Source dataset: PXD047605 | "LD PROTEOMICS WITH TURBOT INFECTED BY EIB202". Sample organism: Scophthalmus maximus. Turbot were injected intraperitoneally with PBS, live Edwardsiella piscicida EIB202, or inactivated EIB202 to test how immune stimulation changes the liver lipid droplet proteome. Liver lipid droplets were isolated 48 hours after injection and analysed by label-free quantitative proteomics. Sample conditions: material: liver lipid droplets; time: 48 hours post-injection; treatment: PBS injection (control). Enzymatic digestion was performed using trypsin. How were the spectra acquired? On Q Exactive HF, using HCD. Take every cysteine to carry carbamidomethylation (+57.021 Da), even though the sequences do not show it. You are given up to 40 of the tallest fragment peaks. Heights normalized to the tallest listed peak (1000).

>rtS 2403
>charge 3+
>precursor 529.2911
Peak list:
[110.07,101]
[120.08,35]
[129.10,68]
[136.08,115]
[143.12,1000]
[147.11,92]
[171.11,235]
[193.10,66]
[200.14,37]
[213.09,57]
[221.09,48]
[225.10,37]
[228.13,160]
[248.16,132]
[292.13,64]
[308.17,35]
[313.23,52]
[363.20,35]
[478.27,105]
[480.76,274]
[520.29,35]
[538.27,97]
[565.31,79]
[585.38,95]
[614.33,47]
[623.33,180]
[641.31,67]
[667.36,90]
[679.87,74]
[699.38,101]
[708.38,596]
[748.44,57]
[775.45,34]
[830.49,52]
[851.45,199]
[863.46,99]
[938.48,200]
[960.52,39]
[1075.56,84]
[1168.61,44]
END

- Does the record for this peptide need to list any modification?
  Modifications to report: none.

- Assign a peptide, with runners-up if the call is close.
  GLGLGLHSPLYTETK
Estimated probability: 0.99

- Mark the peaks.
  110.07 imm(H), 129.10 y1-H2O, 136.08 imm(Y), 143.12 a2, 147.11 y1, 171.11 b2, 200.14 a3, 225.10 internal HS, 228.13 b3, 248.16 y2, 308.17 internal GLH, 538.27 y9 2+, 614.33 y11-H2O 2+, 623.33 y11 2+, 641.31 y5, 679.87 y12 2+, 699.38 y13-H2O 2+, 708.38 y13 2+, 851.45 y7, 938.48 y8

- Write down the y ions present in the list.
  y1, y2, y5, y7, y8, y9, y11, y12 and y13.